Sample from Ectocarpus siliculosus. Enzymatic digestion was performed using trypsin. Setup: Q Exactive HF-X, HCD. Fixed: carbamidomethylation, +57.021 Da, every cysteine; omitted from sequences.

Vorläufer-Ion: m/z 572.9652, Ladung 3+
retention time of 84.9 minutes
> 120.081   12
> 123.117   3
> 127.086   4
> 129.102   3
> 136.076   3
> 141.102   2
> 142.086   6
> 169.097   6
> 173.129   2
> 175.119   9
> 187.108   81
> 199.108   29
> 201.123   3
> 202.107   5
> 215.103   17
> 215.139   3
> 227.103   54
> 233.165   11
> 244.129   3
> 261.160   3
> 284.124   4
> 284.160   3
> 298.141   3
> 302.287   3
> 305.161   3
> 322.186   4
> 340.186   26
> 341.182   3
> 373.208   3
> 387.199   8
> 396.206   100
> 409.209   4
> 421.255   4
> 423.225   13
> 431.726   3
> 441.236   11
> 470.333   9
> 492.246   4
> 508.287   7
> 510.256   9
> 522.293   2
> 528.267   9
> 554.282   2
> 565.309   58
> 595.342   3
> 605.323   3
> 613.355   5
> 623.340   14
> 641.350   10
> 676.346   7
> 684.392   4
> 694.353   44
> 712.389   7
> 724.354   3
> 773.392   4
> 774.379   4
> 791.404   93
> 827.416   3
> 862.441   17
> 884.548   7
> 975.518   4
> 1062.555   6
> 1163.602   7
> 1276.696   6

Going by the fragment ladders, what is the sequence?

In neutral form, the 3+ precursor at m/z 572.9652 has a mass of 1715.874 Da.

The y series is read from the C-terminus and starts from water plus a proton (19.018):
y1 175.119: +156.101 = R
y2 322.186: +147.067 = F
y3 421.255: +99.069 = V
y4 508.287: +87.032 = S
y5 565.309: +57.022 = G
y6 694.353: +129.044 = E
y7 791.404: +97.051 = P
y8 862.441: +71.037 = A
y9 975.518: +113.077 = L/I
y10 1062.555: +87.037 = S
y11 1163.602: +101.047 = T
y12 1276.696: +113.094 = L/I
From the last y ion to the intact peptide (MH+): 440.19 = residues left unassigned

Starting from a proton (1.007), the b series reads from the N-terminus:
b2 215.103: +214.096 = a mass that would fit D + V
b ion 554.282: +339.179 = residues left unassigned

Across the two ladders, b 215.103 to the complement of y 1276.696: 226.09 = a mass that would fit E + P

So far the sequence reads {214.096}{226.09}LTSLAPEGSVFR, with masses in place of the unread parts. Any L could be I.

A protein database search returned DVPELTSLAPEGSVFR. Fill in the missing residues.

DV accounts for the 214.096 gap (calc. 214.095).
PE accounts for the 226.09 gap (calc. 226.095).
Its calculated mass is 1715.873 Da, and the precursor gives 1715.874.

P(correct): 99%
Fragment ions: y(7)++ 396.206; y(7) 791.404; a(2) 187.108; y(5) 565.309; int. PE 227.103; y(6) 694.353; int. PE-CO 199.108; int. PEL 340.186; y(8) 862.441; b(2) 215.103; immonium F 120.081; int. PELT 441.236; int. PELTSL 641.350; y(1) 175.119; int. PELTS 528.267; y(7)-H2O++ 387.199; y(4) 508.287; y(11) 1163.602; y(6)-H2O 676.346; y(10) 1062.555; int. AP 169.097; y(12) 1276.696; y(9) 975.518; int. PEG 284.124; y(7)-H2O 773.392; y(2) 322.186; y(3) 421.255; y(7)-NH3 774.379; y(8)++ 431.726; b(7)-H2O 724.354; int. APE 298.141; int. GSV 244.129; int. LT 215.139; a(3) 284.160; int. SL 201.123; y(2)-NH3 305.161; int. TSLA 373.208; int. SL-CO 173.129; int. AP-CO 141.102; b(5) 554.282